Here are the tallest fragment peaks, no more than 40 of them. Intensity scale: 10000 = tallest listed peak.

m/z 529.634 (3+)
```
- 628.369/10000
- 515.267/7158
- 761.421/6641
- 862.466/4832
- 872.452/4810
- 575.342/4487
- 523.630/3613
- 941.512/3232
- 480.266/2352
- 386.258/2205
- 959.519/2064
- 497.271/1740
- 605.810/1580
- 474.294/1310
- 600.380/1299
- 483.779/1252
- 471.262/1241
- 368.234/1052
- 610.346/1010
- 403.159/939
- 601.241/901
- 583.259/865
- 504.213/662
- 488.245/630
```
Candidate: SGKIELPTWTDIVK 0.90
Modifications: none
Formula: C73H119N17O22
Matched intensity: 68%
Bond coverage: 5 of 13
Peak labels: 368.234 (b4-H2O); 471.262 (y8-H2O++); 474.294 (y4); 480.266 (y8++); 497.271 (b5-H2O); 504.213 (TWTD internal); 523.630 (parent-H2O+++); 575.342 (y5); 605.810 (b11-H2O++); 628.369 (b6); 761.421 (y6); 862.466 (y7); 941.512 (y8-H2O); 959.519 (y8)

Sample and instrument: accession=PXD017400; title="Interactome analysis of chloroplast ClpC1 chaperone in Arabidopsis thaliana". The sample under study is from Arabidopsis thaliana. The sample: material: rosette leaf, StrepTactin affinity eluate. Cleavage enzyme: trypsin. Instrument: Q Exactive.